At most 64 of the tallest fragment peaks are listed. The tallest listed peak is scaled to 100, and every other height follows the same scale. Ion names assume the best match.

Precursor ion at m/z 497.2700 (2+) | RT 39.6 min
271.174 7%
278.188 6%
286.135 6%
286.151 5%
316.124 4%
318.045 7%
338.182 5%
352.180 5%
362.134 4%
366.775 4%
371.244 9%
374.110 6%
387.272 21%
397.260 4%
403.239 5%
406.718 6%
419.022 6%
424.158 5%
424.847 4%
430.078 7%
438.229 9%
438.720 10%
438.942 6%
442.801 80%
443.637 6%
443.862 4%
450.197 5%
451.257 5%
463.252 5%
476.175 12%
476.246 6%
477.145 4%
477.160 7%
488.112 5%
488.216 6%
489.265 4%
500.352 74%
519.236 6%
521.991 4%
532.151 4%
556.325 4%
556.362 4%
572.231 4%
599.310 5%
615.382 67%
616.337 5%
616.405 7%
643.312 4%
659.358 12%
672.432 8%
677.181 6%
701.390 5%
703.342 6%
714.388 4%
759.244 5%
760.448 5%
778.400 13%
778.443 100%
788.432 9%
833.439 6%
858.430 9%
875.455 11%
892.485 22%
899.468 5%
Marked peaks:
y3 +VIR	387.272
y4 +I	500.352
y5 +D	615.382
y6 +Y	778.443
y7 +N	892.485
y2-NH3	271.174
y7-NH3	875.455
y7-NH3(2+)	438.229
b3-NH3	362.134
b4-H2O	476.175
b4-NH3	477.160
Suggested sequence: TNYDIVIR
Match probability: 99%
PTMs: none; Formula: C44H72N12O14; Monoisotopic mass: 992.5291 Da; Bonds covered: 5 of 7; Protein: Pumilio homolog 3 (PUM3, A0AAA9TAH2); Residues: 217-224; Taxon: Bos taurus; Measured neutral mass: 992.525 Da

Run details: Species of origin: Bos taurus. Enzymatic digestion was performed using trypsin. Instrument used: timsTOF.